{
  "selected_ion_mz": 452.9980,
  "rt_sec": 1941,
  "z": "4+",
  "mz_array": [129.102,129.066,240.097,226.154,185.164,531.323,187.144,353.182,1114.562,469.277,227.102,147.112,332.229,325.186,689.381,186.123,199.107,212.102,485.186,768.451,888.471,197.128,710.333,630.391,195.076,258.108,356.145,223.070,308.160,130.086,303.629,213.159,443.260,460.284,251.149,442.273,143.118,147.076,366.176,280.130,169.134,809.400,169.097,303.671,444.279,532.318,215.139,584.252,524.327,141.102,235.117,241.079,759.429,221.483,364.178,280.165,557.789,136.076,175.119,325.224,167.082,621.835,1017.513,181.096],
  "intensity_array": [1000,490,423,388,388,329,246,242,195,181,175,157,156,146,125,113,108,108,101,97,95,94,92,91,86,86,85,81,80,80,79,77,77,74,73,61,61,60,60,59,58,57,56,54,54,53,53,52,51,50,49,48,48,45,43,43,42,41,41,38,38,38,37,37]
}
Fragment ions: 147.112 is y1 +K, 332.229 is y2 +K[+57.0215], 460.284 is y3 +Q, 531.323 is y4 +A, 630.391 is y5 +V, 759.429 is y6 +E, 888.471 is y7 +E, 1017.513 is y8 +E, 1114.562 is y9 +P, 557.789 is y9++, 621.835 is y10++ +K, 258.108 is b2 +EQ, 129.102 is y1-H2O, 130.086 is y1-NH3, 442.273 is y3-H2O, 443.260 is y3-NH3, 240.097 is b2-H2O, 241.079 is b2-NH3, 353.182 is b3-H2O, 325.224 is internal VPK, 356.145 is internal PEE, 485.186 is internal PEEE, 584.252 is internal PEEEV, 710.333 is internal PKPEEE
Peptide matches:
1. EQIVPKPEEEVAQK[+57.0215]K [90%]
PTMs: carbamidomethylation on K14 | Chemical formula: C79H133N21O27 | Calculated monoisotopic mass: 1807.9680 Da | Bonds covered: 11 of 14 | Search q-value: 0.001 | Organism: Homo sapiens | Precursor neutral mass: 1807.963 Da

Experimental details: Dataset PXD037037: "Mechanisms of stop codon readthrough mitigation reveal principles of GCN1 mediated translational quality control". The study covers Caenorhabditis elegans and Homo sapiens. Cleavage enzyme: trypsin. MS instrument: Q Exactive HF | fragmentation: HCD.